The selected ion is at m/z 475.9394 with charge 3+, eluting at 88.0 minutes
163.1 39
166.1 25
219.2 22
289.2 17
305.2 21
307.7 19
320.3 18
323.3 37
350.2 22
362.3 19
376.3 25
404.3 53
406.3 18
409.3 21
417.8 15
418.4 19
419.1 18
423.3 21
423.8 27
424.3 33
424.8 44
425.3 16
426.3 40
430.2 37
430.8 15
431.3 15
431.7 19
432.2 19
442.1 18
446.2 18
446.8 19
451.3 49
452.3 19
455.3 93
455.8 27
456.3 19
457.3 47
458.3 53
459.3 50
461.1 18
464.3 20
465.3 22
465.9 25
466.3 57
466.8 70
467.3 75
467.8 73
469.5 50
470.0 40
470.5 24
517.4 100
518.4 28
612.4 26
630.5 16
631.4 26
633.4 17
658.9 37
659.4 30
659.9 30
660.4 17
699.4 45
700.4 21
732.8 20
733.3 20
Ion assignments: y2 (289.2); y3 (426.3); y4 (612.4); y5 (699.4); y5 2+ (350.2); y7 2+ (455.3); b1 (404.3); b2 (517.4); a1 (376.3); parent-H2O 3+ (470.0); b2 iso1 (518.4); y5 iso1 (700.4)
Proposed peptide: (+304.21)-VLPLSWHNR, probability 99%
Monoisotopic mass: 1424.8195 Da; Error: -16.2 ppm; Share of listed intensity explained: 25%; Bonds covered: 6 of 8; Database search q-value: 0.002; Protein's organism: Rattus norvegicus

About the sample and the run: Sample: Rattus norvegicus. Affinity purification of Flag-tagged MEF2A from primary neonatal rat cardiomyocytes was used to define the MEF2A interactome. Anti-Flag magnetic bead IP, acidic elution, trypsin digestion, iTRAQ 6-plex labelling, pooled, C18 desalting and high-pH reversed-phase fractionation; nano-LC C18 on Orbitrap Fusion with SPS-MS3 quantification. Recorded for this sample: strain: Sprague Dawley; material: primary neonatal cardiomyocytes; treatment: anti-Flag immunoprecipitation; medium: DMEM/F12 with 10% fetal bovine serum; mixed conditions: 3 Flag-MEF2A transfected and 3 non-transfected control IPs. Peptides were generated by digestion with trypsin. Precursors were fragmented using CID; instrument: Orbitrap Fusion. Fragment tolerance: 0.5 m/z.